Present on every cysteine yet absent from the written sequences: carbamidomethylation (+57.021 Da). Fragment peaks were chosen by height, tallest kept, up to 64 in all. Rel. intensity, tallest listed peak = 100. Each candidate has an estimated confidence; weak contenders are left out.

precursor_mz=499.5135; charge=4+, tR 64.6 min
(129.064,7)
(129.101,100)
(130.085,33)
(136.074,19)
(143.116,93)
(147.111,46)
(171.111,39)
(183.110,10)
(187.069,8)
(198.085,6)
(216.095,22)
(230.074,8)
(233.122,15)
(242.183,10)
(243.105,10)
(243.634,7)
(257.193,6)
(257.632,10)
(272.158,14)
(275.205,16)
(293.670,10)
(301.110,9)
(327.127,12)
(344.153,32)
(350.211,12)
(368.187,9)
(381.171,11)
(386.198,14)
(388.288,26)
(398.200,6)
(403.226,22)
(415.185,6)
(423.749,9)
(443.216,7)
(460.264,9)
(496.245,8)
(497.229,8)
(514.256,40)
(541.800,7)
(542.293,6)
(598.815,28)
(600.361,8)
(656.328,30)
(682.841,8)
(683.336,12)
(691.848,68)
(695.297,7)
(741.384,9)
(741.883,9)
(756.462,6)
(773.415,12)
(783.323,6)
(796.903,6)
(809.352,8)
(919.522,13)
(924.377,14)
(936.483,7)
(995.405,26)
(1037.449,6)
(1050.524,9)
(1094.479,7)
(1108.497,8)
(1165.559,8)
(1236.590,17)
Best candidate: AVTNQVADNYYRPDLKK
Confidence: 99%
Also possible: nothing close
Modifications: none; Monoisotopic mass: 1994.0221 Da; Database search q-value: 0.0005; Observed mass: 1994.025 Da
Identified fragments: [(129.101, "y1-H2O"), (143.116, "a2"), (691.848, "y11 2+"), (147.111, "y1"), (514.256, "b5"), (171.111, "b2"), (130.085, "y1-NH3"), (344.153, "int(TNQ)"), (656.328, "y10 2+"), (598.815, "y9 2+"), (388.288, "y3"), (216.095, "int(TN)"), (136.074, "Y immonium"), (275.205, "y2"), (386.198, "b4"), (272.158, "b3"), (919.522, "y7"), (327.127, "int(YY)"), (683.336, "y11-NH3 2+"), (243.105, "int(NQ)"), (242.183, "int(LK)"), (741.883, "y12 2+ iso1"), (460.264, "y7 2+"), (368.187, "b4-H2O"), (301.110, "int(ADN)"), (741.384, "y12 2+"), (497.229, "b5-NH3"), (187.069, "int(AD)"), (496.245, "b5-H2O"), (600.361, "y5"), (682.841, "y11-H2O 2+"), (230.074, "int(DN)"), (443.216, "int(VTNQ)"), (541.800, "y8 2+"), (198.085, "int(TN-H2O)"), (796.903, "y13-NH3 2+"), (257.193, "y2-H2O"), (756.462, "y6")]

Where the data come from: Experimental condition: organism: Nicotiana benthamiana. The proteins underwent trypsin digestion. Spectra from Orbitrap Exploris 480, fragmentation method HCD.